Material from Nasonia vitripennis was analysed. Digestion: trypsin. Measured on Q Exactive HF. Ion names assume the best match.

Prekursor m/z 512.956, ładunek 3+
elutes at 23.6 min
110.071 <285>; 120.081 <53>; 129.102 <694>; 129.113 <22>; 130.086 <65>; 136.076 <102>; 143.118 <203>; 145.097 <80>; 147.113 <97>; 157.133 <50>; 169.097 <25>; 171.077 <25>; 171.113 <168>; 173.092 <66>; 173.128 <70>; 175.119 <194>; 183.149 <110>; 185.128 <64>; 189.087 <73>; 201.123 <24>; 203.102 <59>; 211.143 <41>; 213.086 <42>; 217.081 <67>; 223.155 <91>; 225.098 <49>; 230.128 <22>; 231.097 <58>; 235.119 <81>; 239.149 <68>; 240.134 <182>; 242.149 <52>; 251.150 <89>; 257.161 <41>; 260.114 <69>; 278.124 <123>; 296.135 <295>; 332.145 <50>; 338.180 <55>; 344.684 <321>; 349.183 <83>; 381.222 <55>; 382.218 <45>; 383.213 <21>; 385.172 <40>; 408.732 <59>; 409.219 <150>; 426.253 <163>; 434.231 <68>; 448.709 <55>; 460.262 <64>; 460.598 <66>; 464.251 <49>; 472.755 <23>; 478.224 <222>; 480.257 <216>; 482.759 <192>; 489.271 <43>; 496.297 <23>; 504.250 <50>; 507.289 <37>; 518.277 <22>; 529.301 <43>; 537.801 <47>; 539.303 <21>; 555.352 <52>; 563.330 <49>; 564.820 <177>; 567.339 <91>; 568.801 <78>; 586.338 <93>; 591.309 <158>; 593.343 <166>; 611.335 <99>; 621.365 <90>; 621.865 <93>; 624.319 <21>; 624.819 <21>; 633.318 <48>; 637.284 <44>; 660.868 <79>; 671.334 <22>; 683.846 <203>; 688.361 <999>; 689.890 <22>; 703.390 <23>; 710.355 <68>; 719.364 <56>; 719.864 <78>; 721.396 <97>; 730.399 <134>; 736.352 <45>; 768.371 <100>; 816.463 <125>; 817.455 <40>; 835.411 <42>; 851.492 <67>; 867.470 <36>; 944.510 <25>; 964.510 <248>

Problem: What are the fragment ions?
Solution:
688.361: y6
344.684: y6++
296.135: b3
110.071: immonium H
478.224: y4
480.257: b5
175.119: y1
564.820: y10++
593.343: b6
591.309: y5
409.219: b4
816.463: y7
278.124: b3-H2O
183.149: internal-PL-CO
721.396: b7
621.865: y11++ M+1
223.155: internal-HI-CO
621.365: y11++
251.150: internal-HI
349.183: y3
189.087: internal-ES-CO
217.081: internal-ES
460.598: y12+++ M+1
460.262: y12+++
185.128: internal-IA
408.732: y7++
381.222: a4
338.180: internal-SHI
242.149: internal-LQ
157.133: internal-IA-CO
225.098: internal-SH
464.251: y8-NH3++
489.271: y13+++
529.301: y9++
211.143: internal-PL
257.161: internal-QK
944.510: y8
472.755: y8++
703.390: b7-H2O
689.890: y12++
129.113: immonium R
671.334: y6-NH3

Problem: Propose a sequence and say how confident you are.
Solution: ASHIALQKPLESSR (prob. 0.99)
Apparently also in the isolation window: VATETAPHYALAHR (3+), giving b2 171.113, y3 383.213, y4 496.297, y5 567.339, y6 730.399, y8 964.510